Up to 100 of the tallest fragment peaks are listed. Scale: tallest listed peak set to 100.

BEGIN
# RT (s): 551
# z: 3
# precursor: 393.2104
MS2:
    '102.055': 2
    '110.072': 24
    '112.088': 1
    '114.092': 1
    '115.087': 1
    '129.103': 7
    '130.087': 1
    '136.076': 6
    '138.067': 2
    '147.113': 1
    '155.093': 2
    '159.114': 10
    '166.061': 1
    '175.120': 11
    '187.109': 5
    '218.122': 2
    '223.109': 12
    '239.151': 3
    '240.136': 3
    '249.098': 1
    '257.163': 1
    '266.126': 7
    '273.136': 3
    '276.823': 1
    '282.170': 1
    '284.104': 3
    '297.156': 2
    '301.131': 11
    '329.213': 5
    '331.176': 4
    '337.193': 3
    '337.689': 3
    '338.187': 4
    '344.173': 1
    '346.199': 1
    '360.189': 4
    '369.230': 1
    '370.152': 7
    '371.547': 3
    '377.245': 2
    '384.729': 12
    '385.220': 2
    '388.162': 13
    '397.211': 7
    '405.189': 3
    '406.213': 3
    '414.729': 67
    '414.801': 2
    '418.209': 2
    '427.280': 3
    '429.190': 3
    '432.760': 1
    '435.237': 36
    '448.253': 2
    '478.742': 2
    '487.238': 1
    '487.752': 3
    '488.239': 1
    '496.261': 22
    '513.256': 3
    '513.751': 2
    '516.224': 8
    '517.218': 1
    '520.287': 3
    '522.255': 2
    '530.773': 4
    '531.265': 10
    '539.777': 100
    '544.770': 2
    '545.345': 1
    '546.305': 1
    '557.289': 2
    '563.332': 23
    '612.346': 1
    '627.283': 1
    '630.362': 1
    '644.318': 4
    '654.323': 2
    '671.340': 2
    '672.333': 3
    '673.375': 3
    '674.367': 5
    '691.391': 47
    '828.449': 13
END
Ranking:
1. VSYHQKPYR, 0.99
Modified residues: none | Chemical formula: C54H80N16O14 | Matched intensity: 79% | Protein: Tryptophan synthase beta chain (trpB, A0A1M6HEH4) | Residues whose order the peaks leave open: none
Assigned peaks: {"539.78": "y8²⁺", "414.73": "y6²⁺", "691.39": "y5", "435.24": "y3", "110.07": "imm. H", "563.33": "y4", "496.26": "y7²⁺", "388.16": "int SYH", "828.45": "y6", "175.12": "y1", "301.13": "int YH", "159.11": "a2", "531.27": "y8-NH3²⁺", "516.22": "int SYHQ", "266.13": "int HQ", "370.15": "int SYH-H2O", "136.08": "imm. Y", "187.11": "b2", "674.37": "y5-NH3", "530.77": "y8-H2O²⁺", "360.19": "y8³⁺", "331.18": "y7³⁺", "338.19": "y2", "337.69": "y5-NH3²⁺", "406.21": "y6-NH3²⁺", "429.19": "int YHQ", "273.14": "int YH-CO", "487.75": "y7-NH3²⁺", "218.12": "y3²⁺", "557.29": "int YHQK", "418.21": "y3-NH3", "112.09": "imm. R-NH3", "257.16": "int QK", "282.17": "y4²⁺", "346.20": "y5²⁺", "546.31": "y4-NH3", "276.82": "y6³⁺"}

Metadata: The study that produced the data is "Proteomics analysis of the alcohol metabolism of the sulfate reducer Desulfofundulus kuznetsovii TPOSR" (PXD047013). The material is from Desulfofundulus sp. TPOSR. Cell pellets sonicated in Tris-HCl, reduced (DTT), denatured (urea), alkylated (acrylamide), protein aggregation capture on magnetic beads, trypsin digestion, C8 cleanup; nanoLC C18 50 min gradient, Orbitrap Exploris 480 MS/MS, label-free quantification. Sample details: strain: TPOSR (DSM 110707); genome: GCF_011393055.1; material: cells; treatment: lactate (20 mM) as electron donor; time: mid-exponential phase. Digestion: trypsin. How were the spectra acquired? On Orbitrap Exploris 480, using HCD.